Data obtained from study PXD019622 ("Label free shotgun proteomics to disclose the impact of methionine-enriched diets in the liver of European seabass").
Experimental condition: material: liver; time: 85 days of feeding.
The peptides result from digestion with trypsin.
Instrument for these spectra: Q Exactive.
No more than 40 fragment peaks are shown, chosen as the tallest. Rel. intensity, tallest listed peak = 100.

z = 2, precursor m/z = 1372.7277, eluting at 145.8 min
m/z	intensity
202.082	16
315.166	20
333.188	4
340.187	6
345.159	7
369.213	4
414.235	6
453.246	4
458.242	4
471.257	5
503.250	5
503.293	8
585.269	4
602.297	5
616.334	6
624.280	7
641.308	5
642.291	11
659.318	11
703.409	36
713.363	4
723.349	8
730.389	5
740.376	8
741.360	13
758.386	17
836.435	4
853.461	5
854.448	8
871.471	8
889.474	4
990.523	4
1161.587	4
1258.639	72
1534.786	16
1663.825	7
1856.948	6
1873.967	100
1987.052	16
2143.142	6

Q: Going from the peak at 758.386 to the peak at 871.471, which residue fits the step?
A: The difference is 113.085, which corresponds to leucine or isoleucine (L/I), residue mass 113.084.

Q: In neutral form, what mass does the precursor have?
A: 2743.441 Da, calculated as (m/z − 1.00728) × 2.

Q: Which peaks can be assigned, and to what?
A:
  1873.967 y18
  1258.639 y13
  703.409 y7
  315.166 b3
  758.386 b8
  202.082 b2
  1987.052 y19
  1534.786 y15
  741.360 b8-NH3
  659.318 b7
  642.291 b7-NH3
  871.471 b9
  740.376 b8-H2O
  854.448 b9-NH3
  503.293 y5
  1663.825 y16
  345.159 int(VGMG)
  1856.948 y18-NH3
  414.235 b4
  2143.142 y21
  340.187 int(PLE)
  616.334 int(PLEYL)
  730.389 a8
  602.297 b6
  641.308 b7-H2O
  853.461 b9-H2O
  503.250 int(PLEY)
  471.257 b5
  585.269 b6-NH3
  1161.587 y12
  333.188 y3
  990.523 y10
  889.474 y9
  453.246 b5-H2O

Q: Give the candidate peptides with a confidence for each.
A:
#1 SNLVGMGVIPLEYLPGNTADSLGLTGR, 90%

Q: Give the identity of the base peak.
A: The ion y18 accounts for m/z 1873.967: the last 18 residues (PLEYLPGNTADSLGLTGR), charge 1+.

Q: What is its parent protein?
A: Cytoplasmic aconitate hydratase (A0A8C4E7S4), residues 822 to 848 (not unique: other genes encoding it, 5).